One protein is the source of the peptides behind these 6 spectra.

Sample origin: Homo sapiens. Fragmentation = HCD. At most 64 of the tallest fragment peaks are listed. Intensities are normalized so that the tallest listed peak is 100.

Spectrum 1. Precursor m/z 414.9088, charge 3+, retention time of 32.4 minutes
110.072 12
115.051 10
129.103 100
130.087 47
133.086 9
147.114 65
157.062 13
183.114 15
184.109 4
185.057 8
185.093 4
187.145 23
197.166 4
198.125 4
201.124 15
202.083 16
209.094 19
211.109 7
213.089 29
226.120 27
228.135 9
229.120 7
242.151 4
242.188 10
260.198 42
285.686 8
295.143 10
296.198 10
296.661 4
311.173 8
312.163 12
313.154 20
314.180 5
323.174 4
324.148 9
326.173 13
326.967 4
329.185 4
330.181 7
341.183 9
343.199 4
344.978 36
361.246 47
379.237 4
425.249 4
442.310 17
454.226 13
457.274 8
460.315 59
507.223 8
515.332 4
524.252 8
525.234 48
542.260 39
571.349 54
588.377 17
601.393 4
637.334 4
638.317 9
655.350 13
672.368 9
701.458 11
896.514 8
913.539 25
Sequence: SNKPDLQVTIK
P(correct): 99%
Ions assigned:
129.103: y1-H2O
130.087: y1-NH3
147.114: y1
183.114: internal VT-H2O
185.057: b2-NH3
185.093: internal PD-CO
201.124: internal VT
202.083: b2
213.089: internal PD
228.135: internal QV
229.120: internal DL
242.151: internal LQ
242.188: y2-H2O
260.198: y2
285.686: y5-H2O 2+
311.173: internal QVT-H2O
313.154: b3-NH3
326.173: internal PDL
329.185: internal QVT
330.181: b3
341.183: internal KPD
361.246: y3
442.310: y4-H2O
457.274: y8 2+
460.315: y4
524.252: b5-H2O
525.234: b5-NH3
542.260: b5
571.349: y5-NH3
588.377: y5
637.334: b6-H2O
638.317: b6-NH3
655.350: b6
701.458: y6
896.514: y8-NH3
913.539: y8

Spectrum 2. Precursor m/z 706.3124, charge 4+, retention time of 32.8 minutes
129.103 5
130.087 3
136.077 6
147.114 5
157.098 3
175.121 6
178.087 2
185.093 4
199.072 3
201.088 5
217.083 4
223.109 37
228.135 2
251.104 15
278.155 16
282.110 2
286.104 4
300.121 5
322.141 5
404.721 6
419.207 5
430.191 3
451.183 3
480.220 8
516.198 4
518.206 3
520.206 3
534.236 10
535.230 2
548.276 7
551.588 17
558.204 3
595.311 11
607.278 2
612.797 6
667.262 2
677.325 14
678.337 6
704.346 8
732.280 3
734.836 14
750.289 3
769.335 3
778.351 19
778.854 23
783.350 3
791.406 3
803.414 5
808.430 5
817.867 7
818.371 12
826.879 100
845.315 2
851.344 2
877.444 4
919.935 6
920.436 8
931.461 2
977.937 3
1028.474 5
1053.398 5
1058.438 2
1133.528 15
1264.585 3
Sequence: SYAESETTDSVPSDEESAEGRPHWR
P(correct): 99%
Ions assigned:
136.077: imm Y
157.098: internal PS-CO
175.121: y1
185.093: internal PS
199.072: internal ES-H2O
201.088: internal AE
217.083: internal ES
223.109: a2
251.104: b2
282.110: internal PSD-H2O
300.121: internal PSD
322.141: b3
404.721: y6 2+
451.183: b4
520.206: b5-H2O
548.276: y9 2+
551.588: y14 3+
558.204: internal PSDEE
595.311: y4
612.797: y10 2+
667.262: b6
677.325: y11 2+
734.836: y12 2+
750.289: b7-H2O
769.335: y13-H2O 2+
778.351: y13 2+
778.854: y13 2+ isotope
791.406: y6-NH3
808.430: y6
817.867: y14-H2O 2+
818.371: y14-NH3 2+
826.879: y14 2+
851.344: b8-H2O
919.935: y16 2+
920.436: y16 2+ isotope
1053.398: b10-H2O

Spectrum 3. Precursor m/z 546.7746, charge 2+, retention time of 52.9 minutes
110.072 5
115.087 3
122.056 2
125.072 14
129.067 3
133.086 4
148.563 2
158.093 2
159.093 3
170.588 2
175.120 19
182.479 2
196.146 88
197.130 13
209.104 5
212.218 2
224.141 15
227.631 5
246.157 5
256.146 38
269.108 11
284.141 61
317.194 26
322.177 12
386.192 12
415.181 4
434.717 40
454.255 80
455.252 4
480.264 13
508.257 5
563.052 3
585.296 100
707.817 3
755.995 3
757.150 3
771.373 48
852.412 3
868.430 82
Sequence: [-17.0265]-QIPWMHAAR
P(correct): 99%
Ions assigned:
110.072: imm H
158.093: y1-NH3
159.093: imm W
175.120: y1
197.130: a2
209.104: internal HA
227.631: y4 2+
246.157: y2
256.146: internal PW-CO
269.108: internal MH
284.141: internal PW
317.194: y3
322.177: b3
386.192: y6 2+
415.181: internal PWM
434.717: y7 2+
454.255: y4
480.264: a4
508.257: b4
585.296: y5
771.373: y6
868.430: y7

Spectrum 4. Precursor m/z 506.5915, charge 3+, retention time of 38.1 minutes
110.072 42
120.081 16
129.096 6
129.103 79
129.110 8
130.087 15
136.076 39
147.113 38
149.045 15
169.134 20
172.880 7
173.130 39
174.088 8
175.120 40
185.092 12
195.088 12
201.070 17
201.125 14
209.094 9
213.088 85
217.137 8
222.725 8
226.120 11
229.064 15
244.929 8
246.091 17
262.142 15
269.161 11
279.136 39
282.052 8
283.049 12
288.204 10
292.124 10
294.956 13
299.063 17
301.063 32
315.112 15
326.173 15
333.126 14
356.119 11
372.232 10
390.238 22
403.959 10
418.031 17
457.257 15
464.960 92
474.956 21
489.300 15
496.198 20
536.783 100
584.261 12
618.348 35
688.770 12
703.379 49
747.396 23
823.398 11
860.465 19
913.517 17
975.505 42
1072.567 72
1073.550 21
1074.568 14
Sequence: MNSLPDIEEVKDK
P(correct): 99%
Ions assigned:
129.103: y1-H2O
130.087: y1-NH3
147.113: y1
229.064: b2-NH3
246.091: b2
262.142: y2
315.112: b3-H2O
326.173: internal LPD
333.126: b3
372.232: y3-H2O
390.238: y3
489.300: y4
536.783: y9 2+
584.261: internal PDIEE
618.348: y5
747.396: y6
860.465: y7
975.505: y8
1072.567: y9

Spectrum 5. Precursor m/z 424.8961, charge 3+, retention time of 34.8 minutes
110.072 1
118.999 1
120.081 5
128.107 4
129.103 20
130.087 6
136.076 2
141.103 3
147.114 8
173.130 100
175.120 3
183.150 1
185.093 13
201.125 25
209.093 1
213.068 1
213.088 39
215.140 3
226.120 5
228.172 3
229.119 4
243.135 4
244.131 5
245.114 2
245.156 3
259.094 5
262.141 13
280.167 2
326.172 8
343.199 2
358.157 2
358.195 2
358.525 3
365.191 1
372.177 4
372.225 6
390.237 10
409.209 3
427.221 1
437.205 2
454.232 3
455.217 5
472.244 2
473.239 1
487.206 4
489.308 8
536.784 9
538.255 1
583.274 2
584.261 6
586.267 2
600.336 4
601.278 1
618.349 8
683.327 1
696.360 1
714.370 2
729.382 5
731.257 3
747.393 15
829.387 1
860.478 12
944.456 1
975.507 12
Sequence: SLPDIEEVKDK
P(correct): 99%
Ions assigned:
129.103: y1-H2O
130.087: y1-NH3
147.114: y1
173.130: a2
185.093: internal PD-CO
201.125: b2
213.088: internal PD
215.140: internal IE-CO
228.172: internal VK
229.119: internal DI
243.135: internal IE
244.131: y2-H2O
245.114: y2-NH3
245.156: y4 2+
259.094: internal EE
262.141: y2
280.167: b3-H2O
326.172: internal LPD
343.199: internal VKD
365.191: y6-H2O 2+
372.177: internal IEE
372.225: y3-H2O
390.237: y3
455.217: internal PDIE
472.244: internal EVKD
487.206: internal DIEE
489.308: y4
536.784: y9 2+
584.261: internal PDIEE
600.336: y5-H2O
618.349: y5
683.327: internal PDIEEV
729.382: y6-H2O
747.393: y6
860.478: y7
975.507: y8

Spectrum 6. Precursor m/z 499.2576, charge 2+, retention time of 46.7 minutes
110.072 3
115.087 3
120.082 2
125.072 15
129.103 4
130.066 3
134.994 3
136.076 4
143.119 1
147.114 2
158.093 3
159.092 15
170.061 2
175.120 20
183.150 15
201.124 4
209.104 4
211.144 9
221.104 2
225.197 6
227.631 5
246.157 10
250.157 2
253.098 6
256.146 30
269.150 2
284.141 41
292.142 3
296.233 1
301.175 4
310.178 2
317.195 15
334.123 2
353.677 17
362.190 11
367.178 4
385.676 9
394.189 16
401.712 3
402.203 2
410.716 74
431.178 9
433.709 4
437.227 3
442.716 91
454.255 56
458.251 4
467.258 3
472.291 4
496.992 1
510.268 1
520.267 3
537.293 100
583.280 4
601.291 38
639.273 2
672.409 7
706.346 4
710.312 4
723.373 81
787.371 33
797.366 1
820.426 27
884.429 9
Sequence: IPWM[+15.9949]HAAR
P(correct): 99%
Ions assigned:
110.072: imm H
158.093: y1-NH3
159.092: imm W
175.120: y1
183.150: a2
209.104: internal HA
211.144: b2
227.631: y4 2+
246.157: y2
256.146: internal PW-CO
284.141: internal PW
317.195: y3
334.123: internal WM[+15.9949]
362.190: y6-CH4SO 2+
385.676: y6-NH3 2+
394.189: y6 2+
410.716: y7-CH4SO 2+
431.178: internal PWM[+15.9949]
437.227: y4-NH3
442.716: y7 2+
454.255: y4
467.258: precursor-CH4SO 2+
537.293: y5-CH4SO
601.291: y5
639.273: internal PWM[+15.9949]HA
710.312: internal PWM[+15.9949]HAA
723.373: y6-CH4SO
787.371: y6
820.426: y7-CH4SO
884.429: y7

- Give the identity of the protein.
  Interferon regulatory factor 2 (IRF2, P14316).

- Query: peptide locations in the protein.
  QIPWMHAAR (35-43), IPWMHAAR (36-43), MNSLPDIEEVKDK (85-97), SLPDIEEVKDK (87-97), SYAESETTDSVPSDEESAEGRPHWR (229-253), SNKPDLQVTIK (283-293).

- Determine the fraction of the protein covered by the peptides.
  That is 58 of 349 residues, so 17%.